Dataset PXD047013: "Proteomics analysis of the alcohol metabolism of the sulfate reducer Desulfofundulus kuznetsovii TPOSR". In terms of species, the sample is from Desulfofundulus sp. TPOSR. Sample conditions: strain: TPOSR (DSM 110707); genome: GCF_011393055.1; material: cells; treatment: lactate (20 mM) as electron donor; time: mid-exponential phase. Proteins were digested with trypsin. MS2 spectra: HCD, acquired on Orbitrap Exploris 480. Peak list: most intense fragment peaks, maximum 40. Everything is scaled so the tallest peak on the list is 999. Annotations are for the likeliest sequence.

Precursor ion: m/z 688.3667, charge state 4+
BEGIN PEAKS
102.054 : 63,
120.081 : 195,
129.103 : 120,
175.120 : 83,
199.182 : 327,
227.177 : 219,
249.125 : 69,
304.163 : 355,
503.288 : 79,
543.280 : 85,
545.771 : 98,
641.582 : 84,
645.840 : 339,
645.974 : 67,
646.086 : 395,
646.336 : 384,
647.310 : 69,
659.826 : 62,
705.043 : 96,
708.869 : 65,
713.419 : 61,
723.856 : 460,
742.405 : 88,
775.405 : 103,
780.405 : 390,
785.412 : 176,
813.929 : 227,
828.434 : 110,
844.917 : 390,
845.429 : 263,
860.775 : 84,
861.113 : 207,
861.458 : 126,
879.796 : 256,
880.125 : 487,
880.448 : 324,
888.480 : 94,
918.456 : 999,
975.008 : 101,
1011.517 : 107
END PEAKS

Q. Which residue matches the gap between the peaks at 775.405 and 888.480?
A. The separation is 113.075, consistent with leucine or isoleucine (L/I) at residue mass 113.084.

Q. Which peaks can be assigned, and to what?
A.
175.120	y1 +R
304.163	y2 +E
647.310	y5 +DLD
775.405	y6 +K
888.480	y7 +L
813.929	y14^2
742.405	y19^3
785.412	y20^3 +E
828.434	y21^3 +E
860.775	y22^3 +P
645.840	y22^4
879.796	y23^3 +G
1011.517	b9
861.458	y15-18^2
659.826	b12-17^2
708.869	b13-18^2
646.086	y22^4 M+1
646.336	y22^4 M+2
861.113	y22^3 M+1
880.125	y23^3 M+1

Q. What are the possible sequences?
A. LGPEEITRDIPNVGEEILKDLDER
Match probability: 99%
Other contenders: none close